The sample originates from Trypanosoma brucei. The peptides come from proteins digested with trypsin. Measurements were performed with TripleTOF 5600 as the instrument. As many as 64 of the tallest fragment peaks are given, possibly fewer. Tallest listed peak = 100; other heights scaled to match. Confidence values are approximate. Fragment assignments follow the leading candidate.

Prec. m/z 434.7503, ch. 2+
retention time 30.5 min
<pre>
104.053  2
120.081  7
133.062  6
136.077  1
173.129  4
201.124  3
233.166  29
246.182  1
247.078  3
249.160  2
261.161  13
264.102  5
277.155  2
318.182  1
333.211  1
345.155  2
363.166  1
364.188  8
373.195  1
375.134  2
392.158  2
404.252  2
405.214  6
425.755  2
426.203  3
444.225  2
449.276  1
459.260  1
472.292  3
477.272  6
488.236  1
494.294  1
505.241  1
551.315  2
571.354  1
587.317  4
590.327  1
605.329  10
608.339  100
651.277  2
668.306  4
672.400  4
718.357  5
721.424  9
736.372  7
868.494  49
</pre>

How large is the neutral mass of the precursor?
867.486 Da, which is the difference m/z − 1.00728 multiplied by 2.

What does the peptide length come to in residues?
8 residues long.

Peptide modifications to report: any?
Negative.

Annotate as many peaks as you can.
608.339 is y(6); 868.494 is parent; 233.166 is a(2); 261.161 is b(2); 721.424 is y(7); 120.081 is imm F; 405.214 is int. FASV; 551.315 is y(5); 404.252 is y(4); 246.182 is y(2); 333.211 is y(3); 590.327 is y(6)-H2O; 318.182 is b(3); 363.166 is int. GFAS

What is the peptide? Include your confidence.
FIGFASVK
Probability: 0.99

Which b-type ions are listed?
b2 and b3.

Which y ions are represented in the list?
y2, y3, y4, y5, y6 and y7.